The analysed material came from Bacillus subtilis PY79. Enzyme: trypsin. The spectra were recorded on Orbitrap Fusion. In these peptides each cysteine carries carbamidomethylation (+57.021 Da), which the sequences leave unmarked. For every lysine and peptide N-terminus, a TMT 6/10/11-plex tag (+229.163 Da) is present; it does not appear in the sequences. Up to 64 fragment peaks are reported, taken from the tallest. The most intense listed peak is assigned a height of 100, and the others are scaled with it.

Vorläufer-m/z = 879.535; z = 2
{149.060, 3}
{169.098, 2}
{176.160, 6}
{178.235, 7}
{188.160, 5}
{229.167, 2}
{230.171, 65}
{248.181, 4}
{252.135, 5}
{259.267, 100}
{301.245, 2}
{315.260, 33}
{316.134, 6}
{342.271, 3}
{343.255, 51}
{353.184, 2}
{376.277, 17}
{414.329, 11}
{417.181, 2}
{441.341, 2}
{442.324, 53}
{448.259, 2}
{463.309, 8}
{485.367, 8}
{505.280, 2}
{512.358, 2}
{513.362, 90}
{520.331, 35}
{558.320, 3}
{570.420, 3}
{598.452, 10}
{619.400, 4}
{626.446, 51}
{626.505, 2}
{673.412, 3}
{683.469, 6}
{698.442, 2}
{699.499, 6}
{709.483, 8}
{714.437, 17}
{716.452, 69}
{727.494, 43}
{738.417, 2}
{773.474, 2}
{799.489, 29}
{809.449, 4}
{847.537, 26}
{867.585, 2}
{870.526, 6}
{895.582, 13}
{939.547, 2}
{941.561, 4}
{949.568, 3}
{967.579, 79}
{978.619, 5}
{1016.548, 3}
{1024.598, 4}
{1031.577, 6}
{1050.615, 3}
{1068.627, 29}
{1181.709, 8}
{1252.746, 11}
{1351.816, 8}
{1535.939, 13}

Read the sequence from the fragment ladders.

Precursor (2+) at m/z 879.535: neutral mass 1757.055 Da.

y ions in order from the C-terminus, measured from water plus a proton (19.018):
y1 376.277: +357.259 = K(+229.16)
y2 463.309: +87.032 = S
y3 520.331: +57.022 = G
y4 619.400: +99.069 = V
y5 716.452: +97.052 = P
y? 1031.577: +315.125 = perhaps E + W (order unknown)
From: last y ion; to: whole peptide (MH+); difference: 726.49 = a stretch that the mass alone does not identify

The b series goes from the N-terminus, and its starting value is a proton (1.007):
b1 343.255: +342.248 = L/I with the terminal +229.16
b2 442.324: +99.069 = V
b3 513.362: +71.038 = A
b4 626.446: +113.084 = L/I
b5 727.494: +101.048 = T
b7 895.582: +168.088 = perhaps A + P (order unknown)

b 895.582 plus y 716.452 differs from the neutral mass plus two protons by 147.04 = M(+15.99)

What the steps support is LVALT<gap 168.088>M(ox)PVGSK; they leave the rest open. Leu and Ile weigh the same, so both are written L.

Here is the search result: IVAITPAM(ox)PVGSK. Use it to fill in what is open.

Gap 168.088 -> PA (168.090)
Its calculated mass is 1757.053 Da, and the precursor gives 1757.055.

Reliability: 99%
Fragment matches:
169.098  internal PA
230.171  whole tag
315.260  a1
316.134  internal PAM(ox)
343.255  b1
376.277  y1
414.329  a2
417.181  internal TPAM(ox)
442.324  b2
463.309  y2
485.367  a3
513.362  b3
520.331  y3
598.452  a4
619.400  y4
626.446  b4
698.442  y5-18
699.499  a5
709.483  b5-18
716.452  y5
727.494  b5
799.489  y6-64
847.537  precursor-64^2
867.585  a7
870.526  precursor-18^2
895.582  b7
967.579  y8-64
978.619  b8-64
1031.577  y8
1068.627  y9-64
1181.709  y10-64
1252.746  y11-64
1351.816  y12-64